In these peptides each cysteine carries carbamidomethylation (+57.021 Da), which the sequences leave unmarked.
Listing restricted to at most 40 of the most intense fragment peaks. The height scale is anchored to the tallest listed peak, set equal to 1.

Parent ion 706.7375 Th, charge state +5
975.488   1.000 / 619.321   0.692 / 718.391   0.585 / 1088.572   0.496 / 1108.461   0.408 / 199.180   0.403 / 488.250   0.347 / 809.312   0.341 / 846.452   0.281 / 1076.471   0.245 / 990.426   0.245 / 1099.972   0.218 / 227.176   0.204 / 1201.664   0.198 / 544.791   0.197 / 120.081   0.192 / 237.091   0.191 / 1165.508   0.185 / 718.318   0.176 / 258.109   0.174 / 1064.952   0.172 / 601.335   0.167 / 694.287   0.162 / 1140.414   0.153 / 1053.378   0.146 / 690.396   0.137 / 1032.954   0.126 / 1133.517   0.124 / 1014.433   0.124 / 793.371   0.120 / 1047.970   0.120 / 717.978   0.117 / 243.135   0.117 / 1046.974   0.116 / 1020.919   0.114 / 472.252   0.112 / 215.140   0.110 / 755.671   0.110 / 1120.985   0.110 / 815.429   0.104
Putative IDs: {"DRSLFVQELLLSTLVREESSSSDEDDRGEM[+15.9949]A": "99%"}
Molecular formula: C145H237N41O59S
Precursor mass error: -0.4 ppm
Explained intensity: 80%
Precursor neutral mass: 3528.651 Da
Stretches of unproven order: D1-L4, L14-S21, D23-E24, D26-E29, M30-A31
Assignments: 120.081: immonium F, 199.180: internal LL-CO, 215.140: internal TL, 227.176: internal LL, 237.091: y2, 243.135: internal EL, 258.109: internal QE, 472.252: b4, 488.250: b8²⁺, 544.791: b9²⁺, 601.335: b10²⁺, 619.321: b5, 690.396: a6, 694.287: y6, 718.391: b6, 809.312: y7, 846.452: b7, 975.488: b8, 1014.433: y18²⁺, 1032.954: y19-CH4SO²⁺, 1053.378: y9, 1064.952: y19²⁺, 1076.471: y20-CH4SO²⁺, 1088.572: b9, 1108.461: y20²⁺, 1140.414: y10, 1201.664: b10

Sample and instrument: Protein digestion was performed with Asp-N. Setup: Orbitrap Exploris 480, HCD.